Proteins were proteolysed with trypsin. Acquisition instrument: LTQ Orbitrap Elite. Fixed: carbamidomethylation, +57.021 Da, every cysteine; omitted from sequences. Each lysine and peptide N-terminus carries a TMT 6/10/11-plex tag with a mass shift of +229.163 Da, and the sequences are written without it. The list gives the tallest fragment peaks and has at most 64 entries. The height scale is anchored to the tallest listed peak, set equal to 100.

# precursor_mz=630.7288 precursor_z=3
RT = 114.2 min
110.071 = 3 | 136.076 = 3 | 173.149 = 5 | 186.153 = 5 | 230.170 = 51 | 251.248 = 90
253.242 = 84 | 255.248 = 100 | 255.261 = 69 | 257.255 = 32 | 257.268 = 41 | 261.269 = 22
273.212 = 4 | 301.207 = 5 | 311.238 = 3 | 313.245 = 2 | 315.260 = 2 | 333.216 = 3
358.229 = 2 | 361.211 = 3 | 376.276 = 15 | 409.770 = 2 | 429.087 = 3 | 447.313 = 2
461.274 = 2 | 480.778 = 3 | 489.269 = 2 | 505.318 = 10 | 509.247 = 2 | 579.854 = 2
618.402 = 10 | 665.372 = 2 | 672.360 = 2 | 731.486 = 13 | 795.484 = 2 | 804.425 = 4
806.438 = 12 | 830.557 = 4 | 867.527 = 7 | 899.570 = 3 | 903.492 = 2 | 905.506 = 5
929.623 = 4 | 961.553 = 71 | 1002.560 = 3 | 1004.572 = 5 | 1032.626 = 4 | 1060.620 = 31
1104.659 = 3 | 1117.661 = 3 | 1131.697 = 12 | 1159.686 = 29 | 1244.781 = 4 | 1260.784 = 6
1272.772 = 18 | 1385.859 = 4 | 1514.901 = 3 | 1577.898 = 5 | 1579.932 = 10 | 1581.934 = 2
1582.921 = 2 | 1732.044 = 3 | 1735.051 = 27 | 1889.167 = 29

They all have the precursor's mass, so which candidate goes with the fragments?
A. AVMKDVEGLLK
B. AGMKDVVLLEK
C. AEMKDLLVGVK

The answer is AGMKDVVLLEK, option B.

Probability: 99%
Fragment matches:
y1	376.276
y2	505.318
y3	618.402
y4	731.486
y5	830.557
y6	929.623
y10²⁺	795.484
b1	301.207
b2	358.229
b3	489.269
b5	961.553
b6	1060.620
b7	1159.686
b8	1272.772
b9	1385.859
b10	1514.901
a1	273.212
a3	461.274
a6	1032.626
a7	1131.697
a8	1244.781
tag ion	230.170